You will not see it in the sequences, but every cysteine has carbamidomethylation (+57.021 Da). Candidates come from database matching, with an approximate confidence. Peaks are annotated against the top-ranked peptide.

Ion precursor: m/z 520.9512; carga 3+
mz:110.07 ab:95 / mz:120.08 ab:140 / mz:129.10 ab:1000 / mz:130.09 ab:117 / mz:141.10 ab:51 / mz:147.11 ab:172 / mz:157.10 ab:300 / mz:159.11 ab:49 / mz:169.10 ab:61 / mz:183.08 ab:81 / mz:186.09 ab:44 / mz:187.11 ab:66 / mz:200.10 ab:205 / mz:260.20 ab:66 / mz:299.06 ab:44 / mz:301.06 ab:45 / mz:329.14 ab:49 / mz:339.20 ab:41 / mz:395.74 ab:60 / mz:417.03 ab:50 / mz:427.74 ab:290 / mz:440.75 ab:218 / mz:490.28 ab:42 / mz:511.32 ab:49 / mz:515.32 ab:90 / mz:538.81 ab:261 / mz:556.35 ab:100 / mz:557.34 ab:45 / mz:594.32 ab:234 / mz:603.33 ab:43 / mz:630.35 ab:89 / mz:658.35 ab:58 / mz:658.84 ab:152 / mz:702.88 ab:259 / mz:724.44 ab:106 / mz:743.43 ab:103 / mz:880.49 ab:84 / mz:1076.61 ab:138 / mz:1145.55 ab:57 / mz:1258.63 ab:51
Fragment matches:
147.11  y1
260.20  y2
515.32  y5
630.35  y6
743.43  y7
880.49  y8
440.75  y8++
490.28  y9++
1076.61  y10
538.81  y10++
603.33  y11++
702.88  y13++
157.10  b2
130.09  y1-NH3
594.32  y11-H2O++
658.35  y12-H2O++
658.84  y12-NH3++
129.10  a2
141.10  internal PA-CO
169.10  internal PA
200.10  internal AQ
329.14  internal AQE
110.07  immonium H
Best match: GVAQEPVHLDSPAIK
Estimated probability: 99%
Mods: none
Formula: C69H113N19O22
Calculated monoisotopic mass: 1559.8308 Da
Explained intensity: 75%
Bonds covered: 10 of 14
Neutral mass: 1559.832 Da
Termini: one end was not made by the enzyme
Order taken from the database: G1-V2, A3-Q4, S11-A13

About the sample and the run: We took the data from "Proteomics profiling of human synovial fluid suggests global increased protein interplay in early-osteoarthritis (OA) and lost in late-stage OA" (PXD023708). Sample organism: Homo sapiens. Sample details: material: synovial fluid; clinical group: knee osteoarthritis. The sample was digested using trypsin. Fragment spectra were generated by HCD and measured on Q Exactive HF-X.